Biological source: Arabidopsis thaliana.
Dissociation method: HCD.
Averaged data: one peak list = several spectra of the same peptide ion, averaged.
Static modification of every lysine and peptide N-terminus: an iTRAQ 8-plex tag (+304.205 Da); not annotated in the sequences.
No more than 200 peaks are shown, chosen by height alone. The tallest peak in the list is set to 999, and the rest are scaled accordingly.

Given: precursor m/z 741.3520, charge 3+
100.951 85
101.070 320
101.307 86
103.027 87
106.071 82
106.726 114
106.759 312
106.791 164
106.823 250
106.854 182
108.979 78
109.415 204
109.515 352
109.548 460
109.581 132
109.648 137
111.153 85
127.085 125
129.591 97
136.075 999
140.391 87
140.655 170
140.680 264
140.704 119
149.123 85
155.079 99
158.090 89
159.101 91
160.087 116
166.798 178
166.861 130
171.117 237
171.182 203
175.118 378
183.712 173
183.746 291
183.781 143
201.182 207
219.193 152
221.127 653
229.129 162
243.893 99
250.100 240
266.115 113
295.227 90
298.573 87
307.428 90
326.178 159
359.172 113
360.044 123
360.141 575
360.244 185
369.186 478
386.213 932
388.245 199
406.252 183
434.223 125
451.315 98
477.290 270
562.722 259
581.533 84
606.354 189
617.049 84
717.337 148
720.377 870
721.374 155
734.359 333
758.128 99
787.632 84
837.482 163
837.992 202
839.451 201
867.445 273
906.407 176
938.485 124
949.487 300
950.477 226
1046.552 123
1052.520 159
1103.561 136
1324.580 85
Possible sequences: {"TAENFANYTGDQGYPGGR": "99%"}
PTMs: only the fixed ones
Monoisotopic mass: 2221.0343 Da
Backbone bonds with an ion: 11 of 17
Stretches of unproven order: Y8-T9, G10-D11, Q12-Y14, P15-G17
Matched peaks:
101.070: immonium Q
136.075: immonium Y
158.090: y1-NH3
175.118: y1
359.172: y7-NH3(2+)
369.186: y4-NH3
386.213: y4
406.252: b1
477.290: b2
606.354: b3
717.337: y7-NH3
720.377: b4
721.374: b4 13C
734.359: y7
839.451: a5
867.445: b5
906.407: y9
938.485: b6
1052.520: b7